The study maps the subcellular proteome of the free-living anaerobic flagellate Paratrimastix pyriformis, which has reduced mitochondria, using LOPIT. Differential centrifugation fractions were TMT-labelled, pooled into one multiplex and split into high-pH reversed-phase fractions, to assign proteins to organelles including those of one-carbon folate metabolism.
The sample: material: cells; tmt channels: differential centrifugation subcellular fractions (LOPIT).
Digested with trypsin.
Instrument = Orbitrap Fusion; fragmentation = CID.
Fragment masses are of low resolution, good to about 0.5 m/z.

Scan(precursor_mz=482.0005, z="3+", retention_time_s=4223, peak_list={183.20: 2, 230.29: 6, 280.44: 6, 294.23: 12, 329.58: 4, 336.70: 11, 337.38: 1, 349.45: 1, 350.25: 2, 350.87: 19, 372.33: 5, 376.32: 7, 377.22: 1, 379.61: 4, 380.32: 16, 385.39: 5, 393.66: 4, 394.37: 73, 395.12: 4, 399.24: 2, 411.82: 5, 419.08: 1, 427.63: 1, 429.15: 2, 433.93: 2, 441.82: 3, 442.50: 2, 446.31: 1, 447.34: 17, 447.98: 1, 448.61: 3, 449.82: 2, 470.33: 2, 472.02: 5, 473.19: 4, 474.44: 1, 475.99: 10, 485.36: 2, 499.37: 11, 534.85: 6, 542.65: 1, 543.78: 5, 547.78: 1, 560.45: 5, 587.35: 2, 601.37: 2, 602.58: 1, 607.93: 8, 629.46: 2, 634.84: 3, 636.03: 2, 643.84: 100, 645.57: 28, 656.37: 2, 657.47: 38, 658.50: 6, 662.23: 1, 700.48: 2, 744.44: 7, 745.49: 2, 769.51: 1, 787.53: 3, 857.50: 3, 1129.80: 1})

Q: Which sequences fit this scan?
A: [TMT6plex]-K[TMT6plex]LSPIAK[TMT6plex], probability 99%

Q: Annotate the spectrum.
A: 294.23 is b1(2+), 350.87 is b2(2+), 376.32 is y1, 377.22 is y1 isotope, 394.37 is b3(2+), 433.93 is b4-H2O(2+), 447.34 is y2, 475.99 is parent-H2O(3+), 499.37 is b5(2+), 534.85 is b6(2+), 560.45 is y3, 587.35 is b1, 657.47 is y4, 658.50 is y4 isotope, 744.44 is y5, 745.49 is y5 isotope, 787.53 is b3, 857.50 is y6

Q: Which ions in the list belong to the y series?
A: y1, y2, y3, y4, y5 and y6.

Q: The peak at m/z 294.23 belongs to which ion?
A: What appears at m/z 294.23 is b1(2+), namely the first residue (K), charge 2+.